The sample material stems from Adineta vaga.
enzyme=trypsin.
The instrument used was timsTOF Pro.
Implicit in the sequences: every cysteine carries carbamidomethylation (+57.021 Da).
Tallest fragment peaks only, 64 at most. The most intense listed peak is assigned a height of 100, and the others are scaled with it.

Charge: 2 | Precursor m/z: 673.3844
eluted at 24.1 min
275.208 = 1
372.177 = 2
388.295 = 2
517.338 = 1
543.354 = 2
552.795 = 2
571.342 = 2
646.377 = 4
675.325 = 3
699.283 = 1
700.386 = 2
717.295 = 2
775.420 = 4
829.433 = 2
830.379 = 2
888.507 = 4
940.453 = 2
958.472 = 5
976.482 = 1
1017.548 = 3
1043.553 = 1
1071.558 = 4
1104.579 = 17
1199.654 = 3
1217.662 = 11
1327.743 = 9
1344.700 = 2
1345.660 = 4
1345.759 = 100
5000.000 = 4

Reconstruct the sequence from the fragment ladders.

In neutral form, the 2+ precursor at m/z 673.3844 has a mass of 1344.754 Da.

y ladder (C-terminus first), start = water + proton (19.018):
y2 275.208: +256.190 = a mass that would fit K + K
y3 388.295: +113.087 = L/I
y4 517.338: +129.043 = E
y5 646.377: +129.039 = E
y6 775.420: +129.043 = E
y7 888.507: +113.087 = L/I
y8 1017.548: +129.041 = E
y9 1104.579: +87.031 = S
y10 1217.662: +113.083 = L/I
What remains between the final y ion and the whole peptide (MH+)? 128.10 = K

The b series goes from the N-terminus, and its starting value is a proton (1.007):
b 571.342: +570.335 = a gap (residues unknown)
b 700.386: +129.044 = E
b 829.433: +129.047 = E
b 958.472: +129.039 = E
b 1071.558: +113.086 = L/I
b 1199.654: +128.096 = K
How far from the last b ion to MH+ minus water? 128.10 = K

The peptide KISELEEELKK is the match, with a theoretical mass of 1344.750 Da. Caveat: nothing in these steps tells L from I.

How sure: confident, 99%
Fragment ions: y2 (275.208), internal ELE (372.177), y3 (388.295), y4 (517.338), a5 (543.354), y9^2 (552.795), b5 (571.342), y5 (646.377), b6 (700.386), y6 (775.420), b7 (829.433), y7 (888.507), b8-18 (940.453), b8 (958.472), y8 (1017.548), b9 (1071.558), y9 (1104.579), b10 (1199.654), y10 (1217.662), precursor (1345.759)